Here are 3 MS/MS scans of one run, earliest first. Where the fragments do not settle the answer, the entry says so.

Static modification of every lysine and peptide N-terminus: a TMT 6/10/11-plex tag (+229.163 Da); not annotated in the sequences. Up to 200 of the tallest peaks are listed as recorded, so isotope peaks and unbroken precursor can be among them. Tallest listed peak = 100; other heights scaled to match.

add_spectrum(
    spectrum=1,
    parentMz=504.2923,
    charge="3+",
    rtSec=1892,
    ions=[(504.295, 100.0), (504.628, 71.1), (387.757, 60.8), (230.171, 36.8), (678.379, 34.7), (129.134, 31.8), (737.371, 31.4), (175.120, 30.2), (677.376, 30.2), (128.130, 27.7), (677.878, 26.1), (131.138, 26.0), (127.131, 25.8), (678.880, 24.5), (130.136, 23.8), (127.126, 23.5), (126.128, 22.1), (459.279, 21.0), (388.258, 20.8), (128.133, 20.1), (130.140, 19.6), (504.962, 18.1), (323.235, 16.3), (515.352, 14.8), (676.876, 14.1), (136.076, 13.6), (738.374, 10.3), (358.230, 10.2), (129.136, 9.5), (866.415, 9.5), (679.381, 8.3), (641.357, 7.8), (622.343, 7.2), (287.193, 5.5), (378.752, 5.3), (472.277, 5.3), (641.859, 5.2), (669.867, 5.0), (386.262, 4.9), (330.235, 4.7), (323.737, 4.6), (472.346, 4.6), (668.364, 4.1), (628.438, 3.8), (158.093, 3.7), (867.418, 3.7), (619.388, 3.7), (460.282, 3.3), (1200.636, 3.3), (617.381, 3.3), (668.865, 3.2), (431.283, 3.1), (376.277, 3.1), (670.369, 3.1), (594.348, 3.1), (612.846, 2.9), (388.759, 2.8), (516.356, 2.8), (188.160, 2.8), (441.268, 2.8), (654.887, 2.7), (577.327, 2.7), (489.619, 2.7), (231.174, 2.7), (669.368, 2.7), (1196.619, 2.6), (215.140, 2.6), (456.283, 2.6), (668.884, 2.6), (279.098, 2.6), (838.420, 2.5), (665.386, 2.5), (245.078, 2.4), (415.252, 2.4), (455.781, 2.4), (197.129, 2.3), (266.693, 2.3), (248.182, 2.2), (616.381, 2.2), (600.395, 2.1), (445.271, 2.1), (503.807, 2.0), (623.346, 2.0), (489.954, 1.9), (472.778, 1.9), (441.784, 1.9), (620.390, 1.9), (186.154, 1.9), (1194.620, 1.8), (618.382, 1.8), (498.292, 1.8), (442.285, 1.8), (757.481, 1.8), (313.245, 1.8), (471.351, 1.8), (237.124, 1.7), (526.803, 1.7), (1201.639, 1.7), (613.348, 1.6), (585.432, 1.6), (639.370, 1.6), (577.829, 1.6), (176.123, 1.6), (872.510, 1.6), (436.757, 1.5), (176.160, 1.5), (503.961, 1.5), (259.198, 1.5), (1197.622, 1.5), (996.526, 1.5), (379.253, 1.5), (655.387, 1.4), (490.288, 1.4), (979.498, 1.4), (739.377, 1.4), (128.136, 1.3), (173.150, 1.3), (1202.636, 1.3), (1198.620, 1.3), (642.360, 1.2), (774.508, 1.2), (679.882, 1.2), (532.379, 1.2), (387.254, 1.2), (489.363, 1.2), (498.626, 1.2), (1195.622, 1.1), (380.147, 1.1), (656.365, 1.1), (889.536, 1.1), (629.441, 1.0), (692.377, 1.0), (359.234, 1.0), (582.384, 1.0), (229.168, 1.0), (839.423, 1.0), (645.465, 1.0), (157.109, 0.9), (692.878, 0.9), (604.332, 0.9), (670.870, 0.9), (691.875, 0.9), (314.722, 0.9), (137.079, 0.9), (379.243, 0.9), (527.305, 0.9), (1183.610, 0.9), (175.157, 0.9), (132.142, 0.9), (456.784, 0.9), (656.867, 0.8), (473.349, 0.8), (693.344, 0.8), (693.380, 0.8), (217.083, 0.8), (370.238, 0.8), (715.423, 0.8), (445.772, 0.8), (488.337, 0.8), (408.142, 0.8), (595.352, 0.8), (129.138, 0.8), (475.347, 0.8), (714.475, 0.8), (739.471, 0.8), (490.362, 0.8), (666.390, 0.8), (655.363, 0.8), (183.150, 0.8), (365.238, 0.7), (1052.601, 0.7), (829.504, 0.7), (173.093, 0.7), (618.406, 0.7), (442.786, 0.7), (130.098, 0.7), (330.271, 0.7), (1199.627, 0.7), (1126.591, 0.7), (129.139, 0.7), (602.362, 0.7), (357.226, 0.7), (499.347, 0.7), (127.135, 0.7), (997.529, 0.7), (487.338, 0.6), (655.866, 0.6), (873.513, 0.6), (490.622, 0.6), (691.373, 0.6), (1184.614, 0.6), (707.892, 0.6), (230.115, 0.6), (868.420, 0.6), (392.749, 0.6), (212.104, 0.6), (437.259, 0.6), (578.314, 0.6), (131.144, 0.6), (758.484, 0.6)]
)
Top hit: unidentified

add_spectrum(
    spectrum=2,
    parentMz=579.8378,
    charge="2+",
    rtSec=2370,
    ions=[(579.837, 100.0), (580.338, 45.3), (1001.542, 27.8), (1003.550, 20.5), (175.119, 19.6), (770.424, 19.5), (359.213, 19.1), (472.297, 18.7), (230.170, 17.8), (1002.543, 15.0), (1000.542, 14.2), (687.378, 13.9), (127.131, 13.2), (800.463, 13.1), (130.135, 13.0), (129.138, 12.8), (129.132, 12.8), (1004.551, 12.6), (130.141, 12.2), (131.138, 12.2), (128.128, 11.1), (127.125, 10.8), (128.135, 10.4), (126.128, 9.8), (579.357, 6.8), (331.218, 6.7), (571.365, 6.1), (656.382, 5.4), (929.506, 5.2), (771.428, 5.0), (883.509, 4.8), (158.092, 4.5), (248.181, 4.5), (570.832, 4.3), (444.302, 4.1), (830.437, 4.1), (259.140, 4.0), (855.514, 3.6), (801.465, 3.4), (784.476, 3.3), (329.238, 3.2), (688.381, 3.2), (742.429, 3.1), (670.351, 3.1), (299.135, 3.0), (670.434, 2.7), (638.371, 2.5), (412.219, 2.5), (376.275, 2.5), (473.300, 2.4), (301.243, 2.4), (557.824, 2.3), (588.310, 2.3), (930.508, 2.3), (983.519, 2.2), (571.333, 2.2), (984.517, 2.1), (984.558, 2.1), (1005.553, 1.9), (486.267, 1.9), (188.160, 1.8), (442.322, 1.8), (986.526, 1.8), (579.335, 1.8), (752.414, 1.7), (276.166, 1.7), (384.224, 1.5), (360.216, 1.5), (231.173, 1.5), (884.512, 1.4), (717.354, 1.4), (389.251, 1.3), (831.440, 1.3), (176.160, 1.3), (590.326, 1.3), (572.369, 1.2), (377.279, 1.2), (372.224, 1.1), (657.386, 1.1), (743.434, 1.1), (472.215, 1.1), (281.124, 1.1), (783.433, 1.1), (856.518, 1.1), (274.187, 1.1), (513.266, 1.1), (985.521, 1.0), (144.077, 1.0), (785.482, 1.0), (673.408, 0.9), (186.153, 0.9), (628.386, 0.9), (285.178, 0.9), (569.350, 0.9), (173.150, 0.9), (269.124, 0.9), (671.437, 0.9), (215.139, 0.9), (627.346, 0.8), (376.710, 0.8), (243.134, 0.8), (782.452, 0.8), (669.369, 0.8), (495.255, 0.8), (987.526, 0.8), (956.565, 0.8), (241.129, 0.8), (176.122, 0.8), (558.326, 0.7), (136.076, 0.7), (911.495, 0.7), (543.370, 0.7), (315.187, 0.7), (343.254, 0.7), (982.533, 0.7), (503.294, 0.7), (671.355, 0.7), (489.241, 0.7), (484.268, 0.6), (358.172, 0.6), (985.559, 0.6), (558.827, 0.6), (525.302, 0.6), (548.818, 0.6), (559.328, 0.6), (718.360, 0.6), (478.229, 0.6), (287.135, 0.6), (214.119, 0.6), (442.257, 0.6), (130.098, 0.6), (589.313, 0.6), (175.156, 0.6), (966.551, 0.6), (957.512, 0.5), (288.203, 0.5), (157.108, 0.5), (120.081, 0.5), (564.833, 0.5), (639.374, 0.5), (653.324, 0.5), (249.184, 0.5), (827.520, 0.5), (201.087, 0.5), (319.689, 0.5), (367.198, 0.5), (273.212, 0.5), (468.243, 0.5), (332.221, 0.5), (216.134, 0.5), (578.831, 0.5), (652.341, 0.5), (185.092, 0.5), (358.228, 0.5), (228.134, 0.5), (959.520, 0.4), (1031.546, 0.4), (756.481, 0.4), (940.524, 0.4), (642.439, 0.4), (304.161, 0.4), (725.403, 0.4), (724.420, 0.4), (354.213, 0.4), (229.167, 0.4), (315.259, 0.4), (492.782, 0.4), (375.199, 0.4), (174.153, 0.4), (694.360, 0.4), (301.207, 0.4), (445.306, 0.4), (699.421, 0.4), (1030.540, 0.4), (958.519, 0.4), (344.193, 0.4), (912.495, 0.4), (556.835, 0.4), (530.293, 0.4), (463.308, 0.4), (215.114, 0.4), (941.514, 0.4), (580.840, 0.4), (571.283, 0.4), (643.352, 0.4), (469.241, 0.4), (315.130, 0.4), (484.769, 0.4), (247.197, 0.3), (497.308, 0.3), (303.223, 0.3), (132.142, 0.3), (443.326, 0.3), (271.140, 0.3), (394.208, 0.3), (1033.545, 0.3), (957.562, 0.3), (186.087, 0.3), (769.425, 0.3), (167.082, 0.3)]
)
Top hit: ELPSNLTR
ID confidence: 95%
Modified residues: only the fixed ones; Formula: C47[13C]4H88N13[15N]O16; Cleavages seen: 7 of 7; Protein: Prolyl endopeptidase (Dmel\CG5355, Q9VKW5)
Marked peaks: y1+ (175.119), y2+ (276.166), y3+ (389.251), y4+ (503.294), y5+ (590.326), y6+ (687.378), y6++ (344.193), y7+ (800.463), b1+ (359.213), b2+ (472.297), b3+ (569.350), b4+ (656.382), b5+ (770.424), b6+ (883.509), b7+ (984.558), y1-H2O+ (157.108), y1-NH3+ (158.092), y2-NH3+ (259.140), y3-NH3+ (372.224), y4-NH3+ (486.267), y6-H2O+ (669.369), y6-NH3+ (670.351), y7-H2O+ (782.452), y7-NH3+ (783.433), b4-H2O+ (638.371), b5-H2O+ (752.414), b7-H2O+ (966.551), a1+ (331.218), a2+ (444.302), a4+ (628.386), a5+ (742.429), a6+ (855.514), a7+ (956.565), precursor-H2O++ (570.832), precursor++ (579.837), int PS-H2O (167.082), int PS (185.092), int LT (215.139), int NL (228.134), int PSN-H2O (281.124), int PSN (299.135), int LPSN (412.219), int PSNLT (513.266), cleaved tag (230.170), reporter (126.128), reporter (127.125), reporter (127.131), reporter (128.128), reporter (128.135), reporter (129.132), reporter (129.138), reporter (130.135), reporter (130.141), reporter (131.138), reporter iso1 (132.142), y1+ iso1 (176.122), cleaved tag iso1 (231.173), a1+ iso1 (332.221), b1+ iso1 (360.216), a2+ iso1 (445.306), b2+ iso1 (473.300), precursor-H2O++ iso1 (571.333), precursor++ iso1 (580.338), precursor++ iso2 (580.840), b4-H2O+ iso1 (639.374), b4+ iso1 (657.386), y6-NH3+ iso1 (671.355), y6+ iso1 (688.381), a5+ iso1 (743.434), b5+ iso1 (771.428), y7+ iso1 (801.465), a6+ iso1 (856.518), b6+ iso1 (884.512), a7+ iso1 (957.562), b7+ iso1 (985.559)

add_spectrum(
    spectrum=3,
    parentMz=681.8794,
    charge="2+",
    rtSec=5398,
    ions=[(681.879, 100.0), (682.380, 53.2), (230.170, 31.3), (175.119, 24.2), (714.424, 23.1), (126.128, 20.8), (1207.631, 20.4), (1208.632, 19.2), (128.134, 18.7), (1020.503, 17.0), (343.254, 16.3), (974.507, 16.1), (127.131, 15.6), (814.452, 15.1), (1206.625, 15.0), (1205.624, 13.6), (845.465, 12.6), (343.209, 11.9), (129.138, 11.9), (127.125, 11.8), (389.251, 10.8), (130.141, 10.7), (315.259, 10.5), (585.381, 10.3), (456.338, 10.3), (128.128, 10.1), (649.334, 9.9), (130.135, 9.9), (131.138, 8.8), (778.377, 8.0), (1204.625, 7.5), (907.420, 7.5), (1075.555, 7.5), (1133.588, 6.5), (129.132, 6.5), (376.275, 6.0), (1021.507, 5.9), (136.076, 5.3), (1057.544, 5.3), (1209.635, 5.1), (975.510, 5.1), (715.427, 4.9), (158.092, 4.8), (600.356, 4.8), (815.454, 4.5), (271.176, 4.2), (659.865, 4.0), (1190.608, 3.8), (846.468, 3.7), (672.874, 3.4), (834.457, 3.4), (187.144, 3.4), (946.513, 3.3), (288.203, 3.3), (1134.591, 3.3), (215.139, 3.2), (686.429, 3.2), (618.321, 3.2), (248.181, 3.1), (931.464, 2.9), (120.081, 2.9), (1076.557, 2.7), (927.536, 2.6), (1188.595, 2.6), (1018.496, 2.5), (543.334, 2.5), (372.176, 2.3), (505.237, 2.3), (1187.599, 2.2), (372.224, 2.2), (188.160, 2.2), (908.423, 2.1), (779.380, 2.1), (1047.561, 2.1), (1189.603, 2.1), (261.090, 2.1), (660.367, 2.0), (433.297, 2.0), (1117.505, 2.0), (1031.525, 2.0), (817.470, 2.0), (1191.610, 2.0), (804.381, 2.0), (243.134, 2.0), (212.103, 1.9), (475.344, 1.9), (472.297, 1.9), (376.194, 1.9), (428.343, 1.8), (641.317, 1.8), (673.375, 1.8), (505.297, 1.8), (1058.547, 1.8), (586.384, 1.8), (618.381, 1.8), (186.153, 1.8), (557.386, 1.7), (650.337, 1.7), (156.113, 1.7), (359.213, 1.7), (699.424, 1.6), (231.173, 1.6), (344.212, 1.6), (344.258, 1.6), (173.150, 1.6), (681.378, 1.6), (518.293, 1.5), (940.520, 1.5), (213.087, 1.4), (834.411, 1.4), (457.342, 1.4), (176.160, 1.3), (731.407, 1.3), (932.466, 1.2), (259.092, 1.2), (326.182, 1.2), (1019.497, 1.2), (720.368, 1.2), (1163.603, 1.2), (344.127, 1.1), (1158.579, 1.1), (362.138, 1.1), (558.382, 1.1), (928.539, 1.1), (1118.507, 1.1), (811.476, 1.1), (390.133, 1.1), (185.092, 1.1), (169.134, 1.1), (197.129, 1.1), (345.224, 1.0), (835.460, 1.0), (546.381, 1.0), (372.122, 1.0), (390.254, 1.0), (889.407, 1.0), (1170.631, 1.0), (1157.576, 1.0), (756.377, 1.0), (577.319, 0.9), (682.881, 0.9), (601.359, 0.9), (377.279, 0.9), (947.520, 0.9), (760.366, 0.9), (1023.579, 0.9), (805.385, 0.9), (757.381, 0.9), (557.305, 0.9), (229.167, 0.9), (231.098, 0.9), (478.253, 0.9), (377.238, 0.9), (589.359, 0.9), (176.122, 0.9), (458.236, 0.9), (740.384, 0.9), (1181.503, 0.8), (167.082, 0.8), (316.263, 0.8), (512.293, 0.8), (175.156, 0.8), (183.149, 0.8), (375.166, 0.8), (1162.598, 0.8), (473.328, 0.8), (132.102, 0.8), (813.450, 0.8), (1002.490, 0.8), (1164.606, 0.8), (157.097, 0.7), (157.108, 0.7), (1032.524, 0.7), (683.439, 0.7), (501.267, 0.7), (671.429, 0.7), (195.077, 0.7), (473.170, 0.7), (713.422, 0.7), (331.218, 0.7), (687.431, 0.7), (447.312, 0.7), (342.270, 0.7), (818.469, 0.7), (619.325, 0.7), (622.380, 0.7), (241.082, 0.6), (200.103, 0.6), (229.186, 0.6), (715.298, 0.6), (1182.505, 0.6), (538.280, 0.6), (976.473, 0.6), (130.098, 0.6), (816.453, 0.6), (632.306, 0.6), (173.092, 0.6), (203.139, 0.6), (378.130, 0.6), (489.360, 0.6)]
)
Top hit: LITMEEELR
ID confidence: 85%
Modified residues: only the fixed ones; Formula: C56[13C]4H104N13[15N]O19S; Cleavages seen: 7 of 8
Marked peaks: y1+ (175.119), y2+ (288.203), y7+ (907.420), y8+ (1020.503), b1+ (343.254), b2+ (456.338), b3+ (557.386), b5+ (817.470), b6+ (946.513), b7+ (1075.555), y1-H2O+ (157.108), y1-NH3+ (158.092), y2-NH3+ (271.176), y7-H2O+ (889.407), y8-H2O+ (1002.490), b7-H2O+ (1057.544), b8-H2O+ (1170.631), a1+ (315.259), a2+ (428.343), a7+ (1047.561), precursor-H2O++ (672.874), precursor++ (681.879), int TME-H2O (344.127), int TME (362.138), int MEE-H2O (372.122), int EEL (372.176), int MEE (390.133), cleaved tag (230.170), reporter (126.128), reporter (127.125), reporter (127.131), reporter (128.128), reporter (128.134), reporter (129.132), reporter (129.138), reporter (130.135), reporter (130.141), reporter (131.138), y1+ iso1 (176.122), cleaved tag iso1 (231.173), a1+ iso1 (316.263), b1+ iso1 (344.258), b2+ iso1 (457.342), precursor-H2O++ iso1 (673.375), precursor++ iso1 (682.380), precursor++ iso2 (682.881), b5+ iso1 (818.469), y7+ iso1 (908.423), b6+ iso1 (947.520), y8+ iso1 (1021.507), b7-H2O+ iso1 (1058.547), b7+ iso1 (1076.557)

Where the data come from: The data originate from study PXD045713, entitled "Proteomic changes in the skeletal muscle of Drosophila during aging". The sample material stems from Drosophila melanogaster. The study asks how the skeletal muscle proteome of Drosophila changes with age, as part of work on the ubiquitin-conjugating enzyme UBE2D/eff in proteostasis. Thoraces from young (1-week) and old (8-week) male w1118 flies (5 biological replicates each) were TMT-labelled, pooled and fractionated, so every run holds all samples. Thoraces (50 per sample) homogenised in 8 M urea, LysC/trypsin digestion, TMT 10-plex labelling, pooled, basic pH reverse-phase fractionation, acidic pH C18 nanoLC-MS/MS on Orbitrap Fusion, data-dependent HCD. Recorded for this sample: run type: fraction series; strain: w1118; material: thorax (skeletal muscle), male; mixed conditions: age 1 week and 8 weeks; fraction: 14. Proteolysis was carried out with trypsin. Instrument = Orbitrap Fusion; fragmentation = HCD.